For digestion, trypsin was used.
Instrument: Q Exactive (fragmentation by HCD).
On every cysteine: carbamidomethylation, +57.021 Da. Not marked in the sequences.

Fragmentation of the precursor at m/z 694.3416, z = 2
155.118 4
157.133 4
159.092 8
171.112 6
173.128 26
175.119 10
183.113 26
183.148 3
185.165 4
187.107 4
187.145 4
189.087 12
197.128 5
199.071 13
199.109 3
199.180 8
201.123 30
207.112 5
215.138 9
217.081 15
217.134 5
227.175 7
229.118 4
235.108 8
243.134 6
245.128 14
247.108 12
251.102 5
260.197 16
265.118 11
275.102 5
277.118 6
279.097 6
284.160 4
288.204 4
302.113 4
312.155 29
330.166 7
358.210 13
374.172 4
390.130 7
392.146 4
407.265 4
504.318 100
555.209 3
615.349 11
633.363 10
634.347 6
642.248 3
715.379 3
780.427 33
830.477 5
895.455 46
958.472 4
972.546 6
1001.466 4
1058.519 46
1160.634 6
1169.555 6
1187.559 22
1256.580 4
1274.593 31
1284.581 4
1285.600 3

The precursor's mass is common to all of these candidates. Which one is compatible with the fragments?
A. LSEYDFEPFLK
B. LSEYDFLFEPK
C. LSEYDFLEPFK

A, which is LSEYDFEPFLK. Matching the b and y ions to the spectrum gives 11 for A, 8 for B and 8 for C.

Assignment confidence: 99%
Identified fragments:
- 504.318: y4
- 895.455: y7
- 1058.519: y8
- 780.427: y6
- 1274.593: y10
- 201.123: b2
- 312.155: b3-18
- 173.128: a2
- 183.113: b2-18
- 1187.559: y9
- 260.197: y2
- 217.081: internal SE
- 245.128: internal PF
- 199.071: internal SE-18
- 358.210: internal PFL
- 189.087: internal SE-28
- 615.349: y5-18
- 633.363: y5
- 330.166: b3
- 1169.555: y9-18
- 279.097: internal YD
- 277.118: internal FE
- 217.134: internal PF-28
- 251.102: internal YD-28
- 392.146: internal DFE
- 407.265: y3
- 374.172: internal FEP
- 1256.580: y10-18
- 555.209: internal EYDF